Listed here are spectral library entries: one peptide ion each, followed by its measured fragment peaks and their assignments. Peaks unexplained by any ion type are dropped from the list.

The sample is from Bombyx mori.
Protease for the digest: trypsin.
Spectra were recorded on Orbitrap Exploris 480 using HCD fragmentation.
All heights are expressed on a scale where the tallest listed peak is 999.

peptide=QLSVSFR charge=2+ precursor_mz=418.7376
101.072 139 a1
120.082 457 F immonium
158.094 75 y1-NH3
159.114 265 SV-CO internal
173.130 92 LS-CO internal
175.120 332 y1
187.108 74 SV internal
201.125 39 LS internal
207.115 66 SF-CO internal
214.156 246 a2
224.141 140 b2-H2O
225.124 68 b2-NH3
235.110 77 SF internal
242.152 50 b2
305.163 58 y2-NH3
311.175 38 b3-H2O
312.158 45 b3-NH3
322.190 86 y2
392.197 127 y3-NH3
409.222 649 y3
409.731 179 prec-H2O 2+
508.291 211 y4
577.311 47 y5-H2O
595.324 999 y5
708.410 117 y6
Confidence: 99%

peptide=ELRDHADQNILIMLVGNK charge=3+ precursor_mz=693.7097
191.119 197 b3-H2O 2+
199.182 340 IL-CO internal
215.141 109 a2
217.138 123 IM-CO internal
227.177 268 IL internal
244.094 97 DQ internal
245.133 174 IM internal
261.159 144 y2
318.180 382 y3
326.167 124 b5 2+
358.218 156 LIM internal
410.193 114 b7-H2O 2+
417.249 294 y4
419.196 285 b7 2+
474.222 113 b8-H2O 2+
483.228 358 b8 2+
530.336 173 y5
531.246 195 b9-H2O 2+
531.740 246 b9-NH3 2+
540.251 999 b9 2+
588.282 103 b10-NH3 2+
596.793 347 b10 2+
644.825 99 b11-NH3 2+
651.327 163 b5
653.335 171 b11 2+
661.376 337 y6
774.461 394 y7
837.390 288 b7
887.546 479 y8
965.457 90 b8
1079.495 173 b9
Confidence: 99%

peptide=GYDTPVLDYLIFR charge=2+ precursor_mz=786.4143
158.093 76 y1-NH3
175.120 529 y1
193.098 852 a2
221.093 389 b2
322.191 107 y2
336.121 315 b3
425.242 92 PVLD internal
435.271 80 y3
437.168 95 b4
711.426 423 y5
728.377 697 b7-H2O
826.445 278 y6
939.534 441 y7
1038.611 175 y8
1135.658 999 y9
1351.728 97 y11
Confidence: 99%

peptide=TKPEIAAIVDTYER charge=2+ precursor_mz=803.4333
175.120 196 y1
185.130 54 IA internal
199.109 213 PE-CO internal
212.141 95 b2-H2O
215.141 78 EI-CO internal
227.104 717 PE internal
230.152 230 b2
243.135 90 EI internal
340.190 301 PEI internal
411.227 150 PEIA internal
482.265 188 PEIAA internal
568.275 257 y4
595.351 69 PEIAAI internal
683.304 158 y5
688.860 133 y12 2+
782.374 350 y6
895.458 365 y7
966.496 513 y8
1037.533 723 y9
1150.618 393 y10
1279.663 173 y11
1376.717 999 y12
Confidence: 99%